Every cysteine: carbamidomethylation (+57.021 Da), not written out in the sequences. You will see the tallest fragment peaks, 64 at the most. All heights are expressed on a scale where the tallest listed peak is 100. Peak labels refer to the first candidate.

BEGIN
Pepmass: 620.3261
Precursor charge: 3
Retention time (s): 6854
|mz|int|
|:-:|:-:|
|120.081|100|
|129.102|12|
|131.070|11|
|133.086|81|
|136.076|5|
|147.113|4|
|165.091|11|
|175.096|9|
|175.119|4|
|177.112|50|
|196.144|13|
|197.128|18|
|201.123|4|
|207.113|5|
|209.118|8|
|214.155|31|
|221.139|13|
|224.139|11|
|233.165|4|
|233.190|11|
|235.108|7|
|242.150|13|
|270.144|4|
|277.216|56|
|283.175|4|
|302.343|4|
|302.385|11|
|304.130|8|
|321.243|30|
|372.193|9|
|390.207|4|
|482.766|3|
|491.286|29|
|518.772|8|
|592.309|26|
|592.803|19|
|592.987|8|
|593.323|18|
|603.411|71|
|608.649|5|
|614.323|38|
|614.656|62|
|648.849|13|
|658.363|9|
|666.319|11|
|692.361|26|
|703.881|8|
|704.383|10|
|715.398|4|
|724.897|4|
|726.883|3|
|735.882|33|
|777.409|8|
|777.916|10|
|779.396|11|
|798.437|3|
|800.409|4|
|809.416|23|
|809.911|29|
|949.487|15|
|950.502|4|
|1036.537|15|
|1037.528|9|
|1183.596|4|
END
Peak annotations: y1 +K (147.11); y5 (666.32); y6 +L (779.40); y6++ (390.21); y8 +GI (949.49); y9 +S (1036.54); y9++ (518.77); y10 +F (1183.60); y10++ (592.31); y11++ +L (648.85); y12++ +S (692.36); y13++ +S (735.88); y14++ +F (809.42); b2 +QL (242.15); y1-H2O (129.10); y6-CH4SO (715.40); y13-CH4SO++ (703.88); y13-H2O++ (726.88); y14-H2O++ (800.41); b2-H2O (224.14); b3-NH3 (372.19); b6-H2O (658.36); a2 (214.16); parent-H2O+++ (614.32); parent-NH3+++ (614.66); internal-SL (201.12); internal-FS-CO (207.11); internal-FS (235.11); immonium F (120.08); y13-CH4SO++ M+1 (704.38); y14++ M+1 (809.91)
Candidate: QLFSSLFSGILKEM(ox)DK - high, 99%
Modifications: oxidation on M14
Elemental formula: C84H135N19O26S
Error: +1.0 ppm
Matched intensity: 50%
Bond coverage: 10 of 15
Protein: DNA-dependent protein kinase catalytic subunit (PRKDC, P78527)
Residues the ladder does not order: Q1-L2, G9-I10, K12-D15

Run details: Sample: Homo sapiens. Experimental condition: material: cultured breast cancer cells. Protease for the digest: trypsin. Peptides were fragmented with HCD.